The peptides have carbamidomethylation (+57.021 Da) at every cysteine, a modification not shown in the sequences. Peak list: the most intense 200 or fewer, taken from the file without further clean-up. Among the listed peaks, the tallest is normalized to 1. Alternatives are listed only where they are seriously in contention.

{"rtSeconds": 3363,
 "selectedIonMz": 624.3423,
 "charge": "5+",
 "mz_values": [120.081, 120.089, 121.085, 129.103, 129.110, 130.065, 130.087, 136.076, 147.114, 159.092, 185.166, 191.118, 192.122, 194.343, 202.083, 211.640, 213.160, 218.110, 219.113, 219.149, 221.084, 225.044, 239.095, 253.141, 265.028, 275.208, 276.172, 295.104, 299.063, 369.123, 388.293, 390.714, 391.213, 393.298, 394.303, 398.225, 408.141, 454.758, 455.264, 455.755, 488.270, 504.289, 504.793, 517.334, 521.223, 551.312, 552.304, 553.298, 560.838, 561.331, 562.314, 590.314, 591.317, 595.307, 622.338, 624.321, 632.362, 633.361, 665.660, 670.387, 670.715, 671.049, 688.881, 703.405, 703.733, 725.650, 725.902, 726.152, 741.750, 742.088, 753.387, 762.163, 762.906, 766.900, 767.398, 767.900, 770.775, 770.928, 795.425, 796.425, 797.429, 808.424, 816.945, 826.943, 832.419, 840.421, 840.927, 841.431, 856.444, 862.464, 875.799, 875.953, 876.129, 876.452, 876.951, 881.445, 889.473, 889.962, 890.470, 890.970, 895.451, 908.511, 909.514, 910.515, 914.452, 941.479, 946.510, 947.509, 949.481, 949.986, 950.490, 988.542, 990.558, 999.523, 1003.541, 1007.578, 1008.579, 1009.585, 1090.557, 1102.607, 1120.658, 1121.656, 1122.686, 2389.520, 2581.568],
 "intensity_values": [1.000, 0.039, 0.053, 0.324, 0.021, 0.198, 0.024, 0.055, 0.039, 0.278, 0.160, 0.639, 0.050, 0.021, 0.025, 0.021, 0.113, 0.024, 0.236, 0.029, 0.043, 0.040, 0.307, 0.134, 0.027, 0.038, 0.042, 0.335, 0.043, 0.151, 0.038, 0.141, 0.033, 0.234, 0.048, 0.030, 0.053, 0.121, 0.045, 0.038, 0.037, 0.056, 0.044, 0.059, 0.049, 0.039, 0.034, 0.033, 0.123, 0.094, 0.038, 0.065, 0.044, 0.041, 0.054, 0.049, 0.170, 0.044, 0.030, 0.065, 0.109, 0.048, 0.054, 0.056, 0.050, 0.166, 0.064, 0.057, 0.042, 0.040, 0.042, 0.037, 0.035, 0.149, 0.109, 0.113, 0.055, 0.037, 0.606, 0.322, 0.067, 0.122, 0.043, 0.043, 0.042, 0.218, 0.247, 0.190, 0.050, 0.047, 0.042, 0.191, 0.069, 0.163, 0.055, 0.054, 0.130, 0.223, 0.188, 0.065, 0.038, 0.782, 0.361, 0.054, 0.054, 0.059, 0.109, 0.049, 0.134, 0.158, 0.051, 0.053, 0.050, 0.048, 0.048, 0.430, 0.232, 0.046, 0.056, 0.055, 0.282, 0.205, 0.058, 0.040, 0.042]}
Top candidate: AFFKGAWSNVLRGMGGAFVLVLYDELKK at M+1 [90%]
Mods: none
Formula: C148H226N36O36S
Theoretical neutral mass: 3115.6681 Da
Cleavages seen: 18 of 27
Observed mass: 3116.675 Da (M+1 peak)
Stretches of unproven order: A1-F2, F3-A6, L11-G16
Fragment matches:
- imm. F, 120.081
- y7, 908.511
- a2, 191.118
- y6, 795.425
- y8, 1007.578
- y7 iso1, 909.514
- y1-H2O, 129.103
- y6 iso1, 796.425
- y9, 1120.658
- imm. W, 159.092
- b16++ iso1, 840.927
- b2, 219.113
- y8 iso1, 1008.579
- b16++, 840.421
- y9 iso1, 1121.656
- b17++, 875.953
- b16++ iso2, 841.431
- y5, 632.362
- b17++ iso1, 876.452
- internal VL-CO, 185.166
- b18++ iso1, 949.986
- b18++, 949.481
- y9++, 560.838
- b7, 808.424
- y7++, 454.758
- internal VL, 213.160
- y6 iso2, 797.429
- y18+++, 670.387
- y4, 517.334
- y19+++, 703.405
- b10-H2O, 1090.557
- y8++, 504.289
- imm. Y, 136.076
- b17++ iso2, 876.951
- y20-H2O++, 1102.607
- b6, 622.338
- y7 iso2, 910.515
- imm. F iso1, 121.085
- internal YDE, 408.141
- b18++ iso2, 950.490
- y19+++ iso1, 703.733
- y8-NH3, 990.558
- a2 iso1, 192.122
- internal LYDE, 521.223
- y8 iso2, 1009.585
- y7++ iso1, 455.264
- y8++ iso1, 504.793
- y5 iso1, 633.361
- internal FK, 276.172
- y1, 147.114
- y3, 388.293
- y2, 275.208
- b8, 895.451
- internal SN, 202.083
- y1-NH3, 130.087

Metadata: Source species: Homo sapiens. Proteins were proteolysed with trypsin. Fragmentation | HCD.